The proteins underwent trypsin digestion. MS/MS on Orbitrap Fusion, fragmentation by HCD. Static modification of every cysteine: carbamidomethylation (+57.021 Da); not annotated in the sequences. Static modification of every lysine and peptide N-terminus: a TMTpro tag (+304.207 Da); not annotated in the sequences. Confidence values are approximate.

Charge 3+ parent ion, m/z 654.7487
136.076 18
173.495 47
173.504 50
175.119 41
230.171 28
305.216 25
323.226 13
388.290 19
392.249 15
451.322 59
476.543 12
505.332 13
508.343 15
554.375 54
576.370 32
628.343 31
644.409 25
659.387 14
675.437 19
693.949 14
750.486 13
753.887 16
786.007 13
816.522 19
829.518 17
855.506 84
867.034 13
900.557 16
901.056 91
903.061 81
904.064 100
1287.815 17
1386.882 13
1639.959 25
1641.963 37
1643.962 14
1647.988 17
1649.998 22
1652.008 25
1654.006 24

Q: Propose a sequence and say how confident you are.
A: SALVKPVTINVGR
Reliability: secure, 99%

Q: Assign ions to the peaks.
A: 175.119: y1, 659.387: y6, 855.506: y8, 1287.815: y9, 644.409: y9^2, 1386.882: y10, 693.949: y10^2, 750.486: y11^2, 786.007: y12^2, 392.249: b1, 576.370: b3, 675.437: b4, 554.375: b5^2, 816.522: b10^2, 305.216: cleaved tag

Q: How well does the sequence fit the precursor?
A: The computed m/z is 654.7500; the error is therefore -2.0 ppm.

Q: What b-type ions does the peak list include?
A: b1, b3, b4, b5 and b10.

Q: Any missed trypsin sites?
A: Zero.

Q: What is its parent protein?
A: Probable ATP-dependent RNA helicase DDX41 (Ddx41, Q91VN6), residues 388 to 400.